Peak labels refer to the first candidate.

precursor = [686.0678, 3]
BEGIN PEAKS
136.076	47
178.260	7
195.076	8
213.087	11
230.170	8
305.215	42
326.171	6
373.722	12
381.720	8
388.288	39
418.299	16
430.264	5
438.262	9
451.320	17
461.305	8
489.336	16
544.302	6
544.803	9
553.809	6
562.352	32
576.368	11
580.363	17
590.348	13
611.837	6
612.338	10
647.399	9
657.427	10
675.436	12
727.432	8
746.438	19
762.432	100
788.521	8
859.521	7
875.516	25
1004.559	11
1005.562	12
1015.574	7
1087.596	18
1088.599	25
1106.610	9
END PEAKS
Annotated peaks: 451.320 y1, 562.352 y2, 675.436 y3, 788.521 y4, 418.299 b1, 489.336 b2, 576.368 b3, 647.399 b4, 762.432 b5, 875.516 b6, 1004.559 b7, 657.427 y3-H2O, 1087.596 b8-H2O, 136.076 imm. Y, 305.215 whole tag, 1005.562 b7 13C
Interpretation: (tmtpro)-LASADIETYLLE(-h2o)K(tmtpro)
Est. probability: 60%
Not ruled out: (tmtpro)-LASADIET(-h2o)YLLEK(tmtpro) - 5%

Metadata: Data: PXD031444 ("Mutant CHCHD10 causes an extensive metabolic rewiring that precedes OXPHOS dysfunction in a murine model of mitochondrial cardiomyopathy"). The sample was taken from Mus musculus. Conditions of this sample: material: heart. Peptides were produced with trypsin as the protease. Instrument = Orbitrap Fusion Lumos; fragmentation = HCD.